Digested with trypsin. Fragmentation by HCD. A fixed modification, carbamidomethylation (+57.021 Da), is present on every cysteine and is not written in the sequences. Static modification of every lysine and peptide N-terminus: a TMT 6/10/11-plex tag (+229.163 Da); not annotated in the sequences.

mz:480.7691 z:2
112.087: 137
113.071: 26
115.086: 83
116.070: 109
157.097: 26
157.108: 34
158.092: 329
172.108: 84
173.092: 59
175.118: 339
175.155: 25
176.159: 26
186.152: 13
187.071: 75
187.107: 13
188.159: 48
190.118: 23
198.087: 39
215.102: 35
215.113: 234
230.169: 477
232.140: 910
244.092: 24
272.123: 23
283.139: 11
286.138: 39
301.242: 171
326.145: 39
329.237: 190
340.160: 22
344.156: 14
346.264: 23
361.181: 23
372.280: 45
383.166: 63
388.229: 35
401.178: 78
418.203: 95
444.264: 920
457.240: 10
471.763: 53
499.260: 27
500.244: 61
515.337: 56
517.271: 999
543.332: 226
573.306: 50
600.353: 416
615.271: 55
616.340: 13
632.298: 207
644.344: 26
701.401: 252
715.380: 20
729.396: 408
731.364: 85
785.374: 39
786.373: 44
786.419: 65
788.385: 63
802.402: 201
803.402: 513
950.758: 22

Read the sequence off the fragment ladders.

Precursor at m/z 480.7691 and 2+, hence neutral mass 959.524 Da.

y ladder (C-terminus first), start = water + proton (19.018):
y1 175.118: +156.100 = R
y2 232.140: +57.022 = G
y3 361.181: +129.041 = E
y4 418.203: +57.022 = G
y5 517.271: +99.068 = V
y6 632.298: +115.027 = D
What is left from the last y ion to MH+: 328.23 = V with the terminal +229.16

b-ion series, N-terminus onward, starting at 1.007 (a proton):
b1 329.237: +328.230 = V with the terminal +229.16
b2 444.264: +115.027 = D
b3 543.332: +99.068 = V
b4 600.353: +57.021 = G
b5 729.396: +129.043 = E
b6 786.419: +57.023 = G
From the last b ion to the whole peptide (MH+ - H2O): 156.10 = R

The match is VDVGEGR (calculated mass 959.524 Da).

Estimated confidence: 0.99
Fragment assignments: imm(R-NH3) at 112.087; internal VG at 157.097; y1-H2O at 157.108; y1-NH3 at 158.092; y1 at 175.118; internal GE at 187.071; internal DV-CO at 187.107; internal DV at 215.102; y2-NH3 at 215.113; intact tag at 230.169; y2 at 232.140; internal GEG at 244.092; internal DVG at 272.123; internal VGE at 286.138; a1 at 301.242; b1 at 329.237; y3-NH3 at 344.156; y3 at 361.181; y4-NH3 at 401.178; y4 at 418.203; b2 at 444.264; prec-H2O^2 at 471.763; y5-H2O at 499.260; y5-NH3 at 500.244; a3 at 515.337; y5 at 517.271; b3 at 543.332; b4 at 600.353; y6-NH3 at 615.271; y6 at 632.298; a5 at 701.401; b5 at 729.396; b6 at 786.419